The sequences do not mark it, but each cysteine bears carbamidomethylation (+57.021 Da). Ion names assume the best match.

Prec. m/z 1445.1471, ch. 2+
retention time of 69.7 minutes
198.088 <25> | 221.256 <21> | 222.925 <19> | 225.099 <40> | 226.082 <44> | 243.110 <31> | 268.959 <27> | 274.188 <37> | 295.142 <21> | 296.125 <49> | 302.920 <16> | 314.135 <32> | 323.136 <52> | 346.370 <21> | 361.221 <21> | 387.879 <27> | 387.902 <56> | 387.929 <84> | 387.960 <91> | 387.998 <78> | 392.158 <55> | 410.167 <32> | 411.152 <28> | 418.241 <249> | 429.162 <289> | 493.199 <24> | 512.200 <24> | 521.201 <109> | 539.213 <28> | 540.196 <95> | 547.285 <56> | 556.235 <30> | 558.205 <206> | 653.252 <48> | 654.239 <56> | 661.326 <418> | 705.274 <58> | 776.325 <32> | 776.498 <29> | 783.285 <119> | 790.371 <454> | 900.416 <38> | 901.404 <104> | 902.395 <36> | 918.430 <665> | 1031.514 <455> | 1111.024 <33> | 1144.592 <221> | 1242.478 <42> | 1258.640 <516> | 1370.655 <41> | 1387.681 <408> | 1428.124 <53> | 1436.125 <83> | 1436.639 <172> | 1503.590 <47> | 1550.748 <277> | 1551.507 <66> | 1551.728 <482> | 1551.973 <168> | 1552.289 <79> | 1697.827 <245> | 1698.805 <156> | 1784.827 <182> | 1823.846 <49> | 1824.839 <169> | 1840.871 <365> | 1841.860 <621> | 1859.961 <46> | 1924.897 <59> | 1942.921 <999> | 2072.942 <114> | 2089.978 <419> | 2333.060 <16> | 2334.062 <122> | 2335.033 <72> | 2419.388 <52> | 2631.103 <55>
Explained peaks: y2 = 274.188, y3 = 361.221, y4 = 418.241, y5 = 547.285, y6 = 661.326, y7 = 790.371, y8 = 918.430, y9 = 1031.514, y10 = 1144.592, y11 = 1258.640, y12 = 1387.681, y13 = 1550.748, y14 = 1697.827, y16 = 1841.860, y17 = 1942.921, y18 = 2089.978, y20 = 2334.062, b2 = 243.110, b5 = 556.235, y8-H2O = 900.416, y8-NH3 = 901.404, y12-NH3 = 1370.655, y16-H2O = 1823.846, y16-NH3 = 1824.839, y17-H2O = 1924.897, y18-NH3 = 2072.942, b2-H2O = 225.099, b2-NH3 = 226.082, b3-NH3 = 323.136, b4-NH3 = 410.167, b5-NH3 = 539.213, b6-H2O = 653.252, b6-NH3 = 654.239, b7-NH3 = 783.285, precursor-H2O^2 = 1436.125, precursor-NH3^2 = 1436.639, int PSE-H2O = 296.125, int PSE = 314.135, int PSED = 429.162, int PSEDE = 558.205, int PSEDEF = 705.274
Likeliest peptide: QNPSEDEFTGSFYENLLQENEGSVR
Match probability: 99%
Modifications: none | Error: +2.1 ppm | Share of listed intensity explained: 74% | Cleavages seen: 18 of 24 | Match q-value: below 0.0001 | Protein match: mannose-6-phosphate isomerase (manA, A0AAE6M811) | Location: 178-202 | Measured neutral mass: 2888.280 Da

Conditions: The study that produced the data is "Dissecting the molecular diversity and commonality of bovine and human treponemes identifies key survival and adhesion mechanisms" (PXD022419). Sample details: organism: Treponema phagedenis; material: cell pellet. Peptides were generated by digestion with trypsin. Run on Q Exactive.